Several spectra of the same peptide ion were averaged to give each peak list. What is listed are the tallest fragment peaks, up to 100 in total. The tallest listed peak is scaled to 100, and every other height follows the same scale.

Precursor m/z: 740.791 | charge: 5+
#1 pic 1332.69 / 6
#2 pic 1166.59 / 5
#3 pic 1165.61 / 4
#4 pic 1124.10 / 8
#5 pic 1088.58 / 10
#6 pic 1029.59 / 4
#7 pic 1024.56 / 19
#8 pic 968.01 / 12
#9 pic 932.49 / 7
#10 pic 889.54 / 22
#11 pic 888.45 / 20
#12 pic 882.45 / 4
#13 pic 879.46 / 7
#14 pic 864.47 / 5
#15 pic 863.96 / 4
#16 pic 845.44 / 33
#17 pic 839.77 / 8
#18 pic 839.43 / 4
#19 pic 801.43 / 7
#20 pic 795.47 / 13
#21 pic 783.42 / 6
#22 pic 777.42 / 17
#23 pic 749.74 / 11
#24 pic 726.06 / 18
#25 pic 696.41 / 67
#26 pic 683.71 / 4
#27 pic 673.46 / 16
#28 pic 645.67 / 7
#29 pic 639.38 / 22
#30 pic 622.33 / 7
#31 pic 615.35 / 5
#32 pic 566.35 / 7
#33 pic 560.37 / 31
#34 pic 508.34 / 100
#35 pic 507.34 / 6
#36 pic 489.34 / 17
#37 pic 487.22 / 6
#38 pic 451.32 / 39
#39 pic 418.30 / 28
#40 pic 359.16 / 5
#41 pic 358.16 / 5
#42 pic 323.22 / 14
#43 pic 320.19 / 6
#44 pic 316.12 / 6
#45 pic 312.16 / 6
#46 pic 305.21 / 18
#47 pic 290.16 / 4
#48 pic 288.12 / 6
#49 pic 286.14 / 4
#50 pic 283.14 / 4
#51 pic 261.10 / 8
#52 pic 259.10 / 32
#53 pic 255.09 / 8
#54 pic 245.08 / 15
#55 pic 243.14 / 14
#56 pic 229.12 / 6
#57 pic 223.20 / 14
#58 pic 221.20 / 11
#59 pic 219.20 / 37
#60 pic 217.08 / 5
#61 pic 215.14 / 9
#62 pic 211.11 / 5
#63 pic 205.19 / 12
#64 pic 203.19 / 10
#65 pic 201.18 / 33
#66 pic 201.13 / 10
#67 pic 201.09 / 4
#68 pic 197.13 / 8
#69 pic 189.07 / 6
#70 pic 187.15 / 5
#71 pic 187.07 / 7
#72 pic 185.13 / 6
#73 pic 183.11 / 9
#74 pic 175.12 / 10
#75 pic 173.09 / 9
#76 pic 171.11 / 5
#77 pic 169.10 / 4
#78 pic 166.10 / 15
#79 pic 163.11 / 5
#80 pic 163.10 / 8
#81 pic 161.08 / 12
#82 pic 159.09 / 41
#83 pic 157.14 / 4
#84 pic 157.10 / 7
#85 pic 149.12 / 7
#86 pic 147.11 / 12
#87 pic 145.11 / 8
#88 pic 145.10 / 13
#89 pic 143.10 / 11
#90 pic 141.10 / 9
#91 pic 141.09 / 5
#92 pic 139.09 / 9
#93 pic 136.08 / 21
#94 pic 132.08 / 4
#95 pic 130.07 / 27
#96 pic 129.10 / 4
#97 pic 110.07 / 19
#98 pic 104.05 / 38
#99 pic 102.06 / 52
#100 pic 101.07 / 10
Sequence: [iTRAQ8plex]-LAAITDWTAENVHHAIQATADELEVGMGK[iTRAQ8plex] (confidence 99%)
Mods: an iTRAQ 8-plex tag on the N-terminus and an iTRAQ 8-plex tag on K29
Intensity explained: 66%
From protein: Glutamate--tRNA ligase (gltX, P04805)
Protein positions: 395-423
Organism: Escherichia coli
Stretches of unproven order: T5-D6, W7-H13, A20-D21, L23-E24
Labelled peaks: y1 = 451.32, y2 = 508.34, y3 = 639.38, y3++ = 320.19, y4 = 696.41, y5 = 795.47, b1 = 418.30, b2 = 489.34, b3 = 560.37, b4 = 673.46, b6 = 889.54, b13++ = 863.96, b14++ = 932.49, b15++ = 968.01, b15+++ = 645.67, b16++ = 1024.56, b17++ = 1088.58, b17+++ = 726.06, b18++ = 1124.10, b18+++ = 749.74, b19+++ = 783.42, b21+++ = 845.44, b22+++ = 888.45, b19-H2O++ = 1165.61, VG-CO internal = 129.10, TA-CO internal = 145.10, VG internal = 157.10, AI-CO internal = 157.14, GM-CO internal = 161.08, TA internal = 173.09, AI internal = 185.13, AD internal = 187.07, IT-CO internal = 187.15, GM internal = 189.07, IT-H2O internal = 197.13, AE internal = 201.09, EV-CO internal = 201.13, EV-H2O internal = 211.11, IT internal = 215.14, TD internal = 217.08, EV internal = 229.12, EL internal = 243.14, DE internal = 245.08, EVG internal = 286.14, TAD internal = 288.12, ADE internal = 316.12, DEL internal = 358.16, ATAD internal = 359.16, Q immonium = 101.07, E immonium = 102.06, M immonium = 104.05, H immonium = 110.07, W immonium = 159.09, tag ion = 305.21, b13++ 13C = 864.47

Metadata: Species of origin: Escherichia coli. For these spectra the fragmentation method was HCD.